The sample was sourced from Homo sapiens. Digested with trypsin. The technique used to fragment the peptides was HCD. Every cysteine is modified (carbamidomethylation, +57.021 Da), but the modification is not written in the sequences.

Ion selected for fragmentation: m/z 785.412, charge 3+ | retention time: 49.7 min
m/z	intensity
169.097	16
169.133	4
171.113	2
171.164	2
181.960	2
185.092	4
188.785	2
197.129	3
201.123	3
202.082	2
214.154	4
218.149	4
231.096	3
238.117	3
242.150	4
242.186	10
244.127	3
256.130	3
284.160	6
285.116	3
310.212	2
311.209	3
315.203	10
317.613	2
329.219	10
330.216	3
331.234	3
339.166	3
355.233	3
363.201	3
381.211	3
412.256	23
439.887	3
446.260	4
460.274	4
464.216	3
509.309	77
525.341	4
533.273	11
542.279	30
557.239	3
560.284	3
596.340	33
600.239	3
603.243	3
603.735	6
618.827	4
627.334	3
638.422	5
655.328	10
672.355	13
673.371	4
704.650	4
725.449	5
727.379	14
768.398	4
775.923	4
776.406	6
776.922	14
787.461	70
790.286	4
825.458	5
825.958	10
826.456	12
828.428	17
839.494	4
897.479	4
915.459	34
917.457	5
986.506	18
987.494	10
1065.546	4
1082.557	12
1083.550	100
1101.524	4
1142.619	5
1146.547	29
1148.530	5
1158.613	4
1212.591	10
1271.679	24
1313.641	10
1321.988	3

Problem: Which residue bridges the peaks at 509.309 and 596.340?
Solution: Spacing 87.031 -> serine (S), residue mass 87.032.

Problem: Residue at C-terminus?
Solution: That is lysine (K).

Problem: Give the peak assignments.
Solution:
- int. PA, 169.10
- int. PV-CO, 169.13
- int. SP, 185.09
- int. PV, 197.13
- y2-NH3, 201.12
- int. SN, 202.08
- y2, 218.15
- int. TE, 231.10
- int. PAS-H2O, 238.12
- b2, 242.19
- int. PAS, 256.13
- int. SPV, 284.16
- int. PVL, 310.21
- b3-H2O, 311.21
- y3, 315.20
- b3, 329.22
- int. PPPA, 363.20
- y4, 412.26
- y5, 509.31
- b5, 525.34
- y11-H2O++, 533.27
- y11++, 542.28
- y6, 596.34
- b12-H2O++, 627.33
- b6, 638.42
- b7, 725.45
- y7, 727.38
- y8, 828.43
- b8, 839.49
- y9, 915.46
- y10, 986.51
- y11-H2O, 1065.55
- y11, 1083.55
- y12, 1212.59
- b12, 1271.68
- y13, 1313.64

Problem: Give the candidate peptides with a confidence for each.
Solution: LKSPVLSNTTTEPASTMSPPPAK
Est. probability: 0.99

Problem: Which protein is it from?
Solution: Ubiquitin carboxyl-terminal hydrolase 36 (USP36, Q9P275), residues 665 to 687.

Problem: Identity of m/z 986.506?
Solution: Ion: y10. m/z: 986.506. Corresponds to the last 10 residues (ASTMSPPPAK), charge 1+.

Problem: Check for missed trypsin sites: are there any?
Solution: The missed-cleavage count is 1, with no cut after K2.